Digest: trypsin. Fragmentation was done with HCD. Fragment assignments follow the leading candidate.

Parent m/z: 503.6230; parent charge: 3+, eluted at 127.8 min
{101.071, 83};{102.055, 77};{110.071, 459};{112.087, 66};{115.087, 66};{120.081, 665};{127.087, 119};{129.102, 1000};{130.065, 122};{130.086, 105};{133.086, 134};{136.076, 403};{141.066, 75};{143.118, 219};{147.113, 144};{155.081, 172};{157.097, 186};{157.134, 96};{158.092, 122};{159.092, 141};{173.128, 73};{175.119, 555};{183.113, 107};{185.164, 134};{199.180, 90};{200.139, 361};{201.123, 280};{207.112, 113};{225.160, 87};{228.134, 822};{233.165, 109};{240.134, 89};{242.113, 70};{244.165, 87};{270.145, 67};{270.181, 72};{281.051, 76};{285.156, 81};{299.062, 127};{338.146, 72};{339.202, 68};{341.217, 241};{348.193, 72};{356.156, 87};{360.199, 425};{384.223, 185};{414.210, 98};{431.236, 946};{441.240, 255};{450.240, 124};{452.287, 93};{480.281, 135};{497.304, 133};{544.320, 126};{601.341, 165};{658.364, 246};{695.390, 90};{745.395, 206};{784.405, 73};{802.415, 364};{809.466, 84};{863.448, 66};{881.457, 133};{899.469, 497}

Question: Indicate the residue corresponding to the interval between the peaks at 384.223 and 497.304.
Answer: The gap comes to 113.081. The residue that fits is leucine or isoleucine (L/I), residue mass 113.084.

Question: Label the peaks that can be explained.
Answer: y1 +R (175.119) | y3 +GQ (360.199) | y4 +A (431.236) | y5 +I (544.320) | y6 +G (601.341) | y7 +G (658.364) | y8 +S (745.395) | y9 +G (802.415) | y10 +P (899.469) | y10++ (450.240) | b2 +GV (157.097) | b3 +I (270.181) | b4 +N (384.223) | b5 +I (497.304) | y1-NH3 (158.092) | y4-NH3 (414.210) | y9-H2O (784.405) | y10-H2O (881.457) | b5-NH3 (480.281) | a2 (129.102) | PG-CO internal (127.087) | PG internal (155.081) | IN-CO internal (200.139) | IN internal (228.134) | PGS internal (242.113) | INI internal (341.217) | PGSGG internal (356.156) | imm. Q (101.071) | imm. R-NH3 (112.087)

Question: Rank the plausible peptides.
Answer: GVINIIPGSGGIAGQR
Posterior probability: 0.99
Runners-up: none found

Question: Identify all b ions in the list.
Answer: b2, b3, b4 and b5.

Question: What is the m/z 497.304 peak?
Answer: That peak, m/z 497.304, is b5: the first 5 residues (GVINI), charge 1+.